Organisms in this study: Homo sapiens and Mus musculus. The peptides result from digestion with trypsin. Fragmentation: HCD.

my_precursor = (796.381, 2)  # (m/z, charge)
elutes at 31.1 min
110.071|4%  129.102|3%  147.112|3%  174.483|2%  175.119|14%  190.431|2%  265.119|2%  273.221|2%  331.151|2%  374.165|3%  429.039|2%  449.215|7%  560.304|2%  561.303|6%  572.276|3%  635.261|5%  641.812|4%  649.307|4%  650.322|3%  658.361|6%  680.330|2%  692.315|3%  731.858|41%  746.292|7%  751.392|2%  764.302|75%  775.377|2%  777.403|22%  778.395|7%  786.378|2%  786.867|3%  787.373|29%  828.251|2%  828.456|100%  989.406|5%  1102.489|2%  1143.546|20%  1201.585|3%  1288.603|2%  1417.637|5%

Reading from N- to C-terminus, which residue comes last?
Residue: arginine (R).

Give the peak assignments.
175.119 y1 | 828.456 y7 | 1143.546 y10 | 572.276 y10^2 | 650.322 y11^2 | 731.858 y12^2 | 449.215 b3 | 764.302 b6 | 989.406 b8 | 1102.489 b9 | 1288.603 b11 | 1417.637 b12 | 374.165 y3-17 | 641.812 y11-17^2 | 746.292 b6-18 | 265.119 a2 | 787.373 precursor-18^2

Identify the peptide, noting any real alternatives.
EYRPCDPQLVSER [near certain]

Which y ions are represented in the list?
y1, y7, y10, y11 and y12.

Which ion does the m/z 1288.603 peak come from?
m/z 1288.603 represents b11, namely the first 11 residues (EYRPCDPQLVS), charge 1+.